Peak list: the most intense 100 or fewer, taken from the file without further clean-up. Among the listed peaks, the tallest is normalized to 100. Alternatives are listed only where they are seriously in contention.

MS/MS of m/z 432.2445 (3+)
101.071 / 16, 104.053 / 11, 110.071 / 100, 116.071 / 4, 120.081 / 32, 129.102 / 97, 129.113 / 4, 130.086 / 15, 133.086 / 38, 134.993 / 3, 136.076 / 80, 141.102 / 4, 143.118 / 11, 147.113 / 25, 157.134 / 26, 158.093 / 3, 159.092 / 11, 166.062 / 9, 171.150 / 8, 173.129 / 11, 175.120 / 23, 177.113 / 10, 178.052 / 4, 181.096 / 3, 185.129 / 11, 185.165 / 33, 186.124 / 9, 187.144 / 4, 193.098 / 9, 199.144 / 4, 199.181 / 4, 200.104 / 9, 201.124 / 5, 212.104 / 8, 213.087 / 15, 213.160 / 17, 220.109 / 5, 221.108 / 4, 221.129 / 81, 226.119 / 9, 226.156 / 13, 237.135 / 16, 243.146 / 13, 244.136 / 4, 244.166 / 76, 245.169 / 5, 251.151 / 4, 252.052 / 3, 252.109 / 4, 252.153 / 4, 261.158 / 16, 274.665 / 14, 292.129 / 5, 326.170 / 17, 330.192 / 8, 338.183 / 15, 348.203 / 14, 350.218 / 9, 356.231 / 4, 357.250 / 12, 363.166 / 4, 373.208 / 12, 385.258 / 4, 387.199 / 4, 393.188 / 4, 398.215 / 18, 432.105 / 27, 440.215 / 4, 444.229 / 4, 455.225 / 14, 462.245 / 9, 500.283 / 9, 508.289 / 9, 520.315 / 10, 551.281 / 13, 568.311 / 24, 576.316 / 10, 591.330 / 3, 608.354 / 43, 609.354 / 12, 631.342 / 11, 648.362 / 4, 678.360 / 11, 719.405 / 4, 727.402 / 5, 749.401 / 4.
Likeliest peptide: GKGLGYAQYLPK
Estimated confidence: very high, 99%
PTMs: none
Elemental formula: C61H95N15O16
Theoretical neutral mass: 1293.7081 Da
Error: +2.7 ppm
Intensity explained: 32%
Bond coverage: 8 of 11
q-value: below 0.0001
Precursor neutral mass: 1293.712 Da
Stretches of unproven order: G1-K2, G5-Y6, A7-Q8
Fragment ions: 147.113 (y1), 244.166 (y2), 357.250 (y3), 520.315 (y4), 719.405 (y6), 186.124 (b2), 243.146 (b3), 356.231 (b4), 576.316 (b6), 129.102 (y1-H2O), 130.086 (y1-NH3), 226.156 (y2-H2O), 631.342 (y5-NH3), 226.119 (b3-NH3), 292.129 (int(GYA)), 363.166 (int(YAQ)), 101.071 (imm(Q)), 136.076 (imm(Y)), 245.169 (y2 isotope)

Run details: Proteolysis: trypsin. MS/MS acquired on Q Exactive.